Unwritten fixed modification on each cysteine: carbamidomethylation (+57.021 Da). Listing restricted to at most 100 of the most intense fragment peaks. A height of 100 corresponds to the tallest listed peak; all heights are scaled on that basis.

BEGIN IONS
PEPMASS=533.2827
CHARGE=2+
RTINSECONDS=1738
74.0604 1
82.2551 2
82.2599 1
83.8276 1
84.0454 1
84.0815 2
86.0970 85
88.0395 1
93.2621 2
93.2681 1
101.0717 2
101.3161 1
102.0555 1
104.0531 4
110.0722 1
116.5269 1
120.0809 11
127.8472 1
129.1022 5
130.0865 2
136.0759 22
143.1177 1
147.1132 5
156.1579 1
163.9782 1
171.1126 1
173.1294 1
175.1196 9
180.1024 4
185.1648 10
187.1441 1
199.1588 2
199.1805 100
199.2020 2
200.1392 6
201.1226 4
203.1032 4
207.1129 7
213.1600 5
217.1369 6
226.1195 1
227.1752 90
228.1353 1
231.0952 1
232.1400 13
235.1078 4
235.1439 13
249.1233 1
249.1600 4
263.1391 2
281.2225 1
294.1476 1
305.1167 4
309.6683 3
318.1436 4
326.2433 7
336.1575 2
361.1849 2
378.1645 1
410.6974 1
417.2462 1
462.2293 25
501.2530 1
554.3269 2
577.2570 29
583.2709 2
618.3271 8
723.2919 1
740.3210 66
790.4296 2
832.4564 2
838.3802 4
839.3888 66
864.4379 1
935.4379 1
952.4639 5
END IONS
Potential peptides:
1. LLVYDTEGR | confident
Formula: C47H76N12O16; Intensity explained: 81%; Bond coverage: 8 of 8; Taxon: Psylliodes chrysocephalus; Measured neutral mass: 1064.551 Da
Fragment matches: 74.0604 -> imm. T, 84.0454 -> imm. E-H2O, 86.0970 -> imm. L/I, 88.0395 -> imm. D, 102.0555 -> imm. E, 136.0759 -> imm. Y, 175.1196 -> y1+, 185.1648 -> LV-CO internal, 199.1805 -> a2+, 203.1032 -> TE-CO internal, 213.1600 -> LV internal, 227.1752 -> b2+, 231.0952 -> TE internal, 232.1400 -> y2+, 235.1439 -> VY-CO internal, 263.1391 -> VY internal, 326.2433 -> b3+, 361.1849 -> y3+, 378.1645 -> VYD internal, 462.2293 -> y4+, 577.2570 -> y5+, 723.2919 -> y6-NH3+, 740.3210 -> y6+, 839.3888 -> y7+, 935.4379 -> y8-NH3+, 952.4639 -> y8+

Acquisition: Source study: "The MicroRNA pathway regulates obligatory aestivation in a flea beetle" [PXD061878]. The analysed material came from Psylliodes chrysocephalus. Experimental condition: material: whole body, adult females (pool of 4). Proteins were subjected to digestion with trypsin. Tandem mass spectra were obtained on Q Exactive by means of HCD fragmentation.